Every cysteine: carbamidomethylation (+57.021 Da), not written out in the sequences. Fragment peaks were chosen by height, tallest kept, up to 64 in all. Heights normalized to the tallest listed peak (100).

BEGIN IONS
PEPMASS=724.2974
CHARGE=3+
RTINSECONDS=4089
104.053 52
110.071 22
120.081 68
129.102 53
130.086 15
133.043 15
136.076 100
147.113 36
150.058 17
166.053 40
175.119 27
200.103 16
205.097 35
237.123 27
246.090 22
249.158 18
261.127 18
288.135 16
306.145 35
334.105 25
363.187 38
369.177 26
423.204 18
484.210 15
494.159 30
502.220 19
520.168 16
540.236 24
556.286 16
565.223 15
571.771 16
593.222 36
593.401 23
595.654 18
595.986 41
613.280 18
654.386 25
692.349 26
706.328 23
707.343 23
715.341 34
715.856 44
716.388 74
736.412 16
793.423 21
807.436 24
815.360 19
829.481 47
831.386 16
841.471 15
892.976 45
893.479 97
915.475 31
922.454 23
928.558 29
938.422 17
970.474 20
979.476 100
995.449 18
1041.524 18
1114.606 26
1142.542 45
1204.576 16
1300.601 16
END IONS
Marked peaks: y1 +M(ox) at 166.053, b16^2 at 815.360, immonium M at 104.053
Top hit: KEDKPEM(ox)PMGAPGMGGMGGMM(ox) (outside chance); alternatively KEDKPEMPM(ox)GAPGMGGMGGMM(ox) (outside chance); alternatively KEDKPEMPMGAPGM(ox)GGMGGMM(ox) (outside chance); alternatively KEDKPEM(ox)PMGAPGMGGM(ox)GGMM (outside chance)
Precursor neutral mass: 2169.870 Da

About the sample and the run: For digestion, trypsin was used. Fragmentation by HCD; spectra measured on Orbitrap Exploris 480.